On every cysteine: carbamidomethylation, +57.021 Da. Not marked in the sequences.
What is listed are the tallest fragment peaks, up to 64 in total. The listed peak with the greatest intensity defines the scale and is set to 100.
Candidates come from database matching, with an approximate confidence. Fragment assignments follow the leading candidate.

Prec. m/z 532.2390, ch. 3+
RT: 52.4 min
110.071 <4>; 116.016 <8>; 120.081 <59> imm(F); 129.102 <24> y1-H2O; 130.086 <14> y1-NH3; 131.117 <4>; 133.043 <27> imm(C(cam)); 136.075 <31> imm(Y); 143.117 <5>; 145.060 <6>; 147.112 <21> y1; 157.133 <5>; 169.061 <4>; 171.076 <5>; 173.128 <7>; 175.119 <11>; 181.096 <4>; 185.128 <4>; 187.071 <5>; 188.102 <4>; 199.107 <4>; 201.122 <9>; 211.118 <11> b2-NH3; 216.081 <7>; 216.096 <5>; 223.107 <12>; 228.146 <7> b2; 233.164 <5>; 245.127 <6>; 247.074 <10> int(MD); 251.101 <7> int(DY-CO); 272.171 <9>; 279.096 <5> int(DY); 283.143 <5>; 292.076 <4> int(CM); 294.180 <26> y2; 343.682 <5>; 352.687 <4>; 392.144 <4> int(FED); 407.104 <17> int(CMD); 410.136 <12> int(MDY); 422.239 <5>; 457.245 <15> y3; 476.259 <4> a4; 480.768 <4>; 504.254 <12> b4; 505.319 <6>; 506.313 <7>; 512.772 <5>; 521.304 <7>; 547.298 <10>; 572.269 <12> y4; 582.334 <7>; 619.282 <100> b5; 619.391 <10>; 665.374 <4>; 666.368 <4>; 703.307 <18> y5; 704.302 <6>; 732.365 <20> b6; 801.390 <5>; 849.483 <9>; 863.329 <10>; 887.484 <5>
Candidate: ARFEDLCMDYFK
Confidence: 99%
Modified residues: only the fixed ones; Theoretical neutral mass: 1593.6956 Da; Precursor mass error: -0.3 ppm; Share of listed intensity explained: 65%; Bond coverage: 9 of 11; Species: Phaeodactylum tricornutum; Measured neutral mass: 1593.695 Da

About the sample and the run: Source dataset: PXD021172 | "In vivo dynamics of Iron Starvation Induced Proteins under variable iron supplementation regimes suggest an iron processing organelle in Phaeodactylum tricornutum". In terms of species, the sample is from Phaeodactylum tricornutum. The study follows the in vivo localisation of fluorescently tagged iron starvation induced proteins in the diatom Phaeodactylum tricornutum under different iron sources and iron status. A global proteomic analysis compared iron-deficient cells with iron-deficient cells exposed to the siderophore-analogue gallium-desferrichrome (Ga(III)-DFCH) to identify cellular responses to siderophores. Sample details: material: cells. Proteolysis was carried out with trypsin. The instrument in this experiment was Q Exactive Plus.